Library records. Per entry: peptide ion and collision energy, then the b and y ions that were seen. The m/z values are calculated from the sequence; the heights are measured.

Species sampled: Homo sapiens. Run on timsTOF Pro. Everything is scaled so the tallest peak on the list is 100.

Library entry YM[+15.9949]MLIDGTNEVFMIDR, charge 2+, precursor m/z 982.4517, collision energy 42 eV
290.15 76 y2
403.23 48 y3
442.15 64 b3
534.27 63 y4
555.23 100 b4
668.31 55 b5
681.34 73 y5
780.41 64 y6
840.36 8 b7
941.41 51 b8
1023.49 34 y8
1124.54 46 y9
1296.59 35 y11
1409.67 53 y12

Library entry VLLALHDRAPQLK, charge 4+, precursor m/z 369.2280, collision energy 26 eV
482.77 61 y8²⁺
485.31 43 y4
539.31 100 y9²⁺
556.35 27 y5
827.47 58 y7
964.53 30 y8
1148.65 15 y10

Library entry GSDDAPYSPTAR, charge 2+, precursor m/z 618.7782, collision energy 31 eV
260.09 56 b3
375.11 57 b4
444.26 52 y4
446.15 46 b5
531.29 51 y5
694.35 26 y6
791.40 100 y7
793.30 35 b8
862.44 57 y8

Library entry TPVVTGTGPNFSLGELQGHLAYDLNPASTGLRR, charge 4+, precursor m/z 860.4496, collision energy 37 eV
298.18 75 b3
397.24 100 b4
429.25 42 y8²⁺
486.27 35 y9²⁺
498.29 66 b5
542.81 99 y10²⁺
555.31 19 b6
600.33 10 y11²⁺
602.37 10 y5
656.36 56 b7
681.86 43 y12²⁺
689.41 23 y6
713.38 39 b8
717.38 44 y13²⁺
760.44 17 y7
773.92 55 y14²⁺
842.45 45 y15²⁺
857.50 23 y8
870.96 48 y16²⁺
924.48 27 b10
934.99 32 y17²⁺
971.54 17 y9
991.53 42 y18²⁺
1003.52 27 b20²⁺
1056.05 24 y19²⁺
1071.55 32 b11
1084.56 19 y20²⁺
1084.62 27 y10
1141.11 35 y21²⁺
1184.62 41 y22²⁺
1258.16 57 y23²⁺
1271.66 16 b13
1315.18 22 y24²⁺
1362.71 24 y12
1363.70 45 y25²⁺
1392.21 45 y26²⁺
1471.25 27 y28²⁺
1521.77 30 y29²⁺

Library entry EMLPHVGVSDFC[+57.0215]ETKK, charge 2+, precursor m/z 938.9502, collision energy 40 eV
261.09 79 b2
376.26 65 y3
471.23 31 b4
608.29 100 b5
665.33 32 y5
707.35 59 b6
764.38 37 b7
812.40 61 y6
863.44 38 b8
1014.46 44 y8
1065.50 59 b10
1113.52 40 y9
1170.55 48 y10

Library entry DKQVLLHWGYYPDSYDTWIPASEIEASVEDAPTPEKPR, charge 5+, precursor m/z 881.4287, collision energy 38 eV
244.13 61 b2
272.17 52 y2
364.21 67 y6²⁺
400.27 56 y3
448.25 67 y8²⁺
471.26 51 b4
529.31 51 y4
584.34 49 b5
620.83 67 b10²⁺
626.36 64 y5
663.34 95 y12²⁺
697.42 66 b6
702.36 90 b11²⁺
727.41 40 y6
750.89 37 b12²⁺
763.38 80 y14²⁺
808.40 56 b13²⁺
819.92 63 y15²⁺
824.46 74 y7
834.48 45 b7
851.91 83 b14²⁺
895.50 48 y8
927.96 97 y17²⁺
933.45 79 b15²⁺
963.48 66 y18²⁺
990.96 89 b16²⁺
1010.53 42 y9
1012.00 100 y19²⁺
1020.56 35 b8
1041.48 87 b17²⁺
1134.52 36 b18²⁺
1139.57 21 y10
1191.07 50 b19²⁺
1238.64 25 y11
1269.62 7 y23²⁺
1325.67 33 y12
1403.71 44 b11

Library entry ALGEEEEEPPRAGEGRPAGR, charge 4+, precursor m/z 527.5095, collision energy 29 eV
307.18 76 y6²⁺
400.23 51 y4
435.73 45 y9²⁺
610.83 37 y12²⁺
675.36 100 y13²⁺
739.88 79 y14²⁺
804.40 46 y15²⁺